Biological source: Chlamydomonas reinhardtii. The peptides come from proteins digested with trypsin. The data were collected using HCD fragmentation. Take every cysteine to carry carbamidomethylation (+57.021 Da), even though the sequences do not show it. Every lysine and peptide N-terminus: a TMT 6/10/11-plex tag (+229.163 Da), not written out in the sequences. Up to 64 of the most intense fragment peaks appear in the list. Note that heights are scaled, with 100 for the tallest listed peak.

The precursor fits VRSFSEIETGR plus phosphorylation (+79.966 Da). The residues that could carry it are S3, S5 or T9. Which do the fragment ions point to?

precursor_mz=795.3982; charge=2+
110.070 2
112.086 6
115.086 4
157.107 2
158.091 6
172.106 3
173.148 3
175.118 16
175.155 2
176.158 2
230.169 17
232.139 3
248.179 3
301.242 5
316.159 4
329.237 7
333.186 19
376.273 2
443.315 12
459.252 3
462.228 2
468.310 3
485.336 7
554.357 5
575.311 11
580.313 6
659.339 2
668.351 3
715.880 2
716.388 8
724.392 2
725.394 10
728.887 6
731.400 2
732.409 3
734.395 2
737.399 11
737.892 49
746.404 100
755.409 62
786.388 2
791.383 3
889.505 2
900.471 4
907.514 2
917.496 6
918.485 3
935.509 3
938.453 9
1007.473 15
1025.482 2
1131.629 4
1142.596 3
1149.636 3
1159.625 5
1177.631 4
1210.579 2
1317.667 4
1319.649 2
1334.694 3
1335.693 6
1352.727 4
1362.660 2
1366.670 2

Fits S3, not S5: y7 at 791.383 and y8 at 938.453. The ions y3 at 333.186, y5 at 575.311 and y8 at 938.453 fit S3 and not T9. Result: site S3, VRS(ph)FSEIETGR.

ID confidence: firm, 99%
Ions assigned: 175.118 y1 | 232.139 y2 | 333.186 y3 | 462.228 y4 | 575.311 y5 | 791.383 y7 | 938.453 y8 | 329.237 b1 | 485.336 b2 | 157.107 y1-H2O | 158.091 y1-NH3 | 316.159 y3-NH3 | 1007.473 y9-H3PO4 | 468.310 b2-NH3 | 554.357 b3-H3PO4 | 917.496 b6-H3PO4 | 459.252 b6-H3PO4^2 | 1159.625 b8-H3PO4 | 580.313 b8-H3PO4^2 | 301.242 a1 | 746.404 precursor-H3PO4^2 | 786.388 precursor-H2O^2 | 112.086 imm(R-NH3) | 230.169 intact tag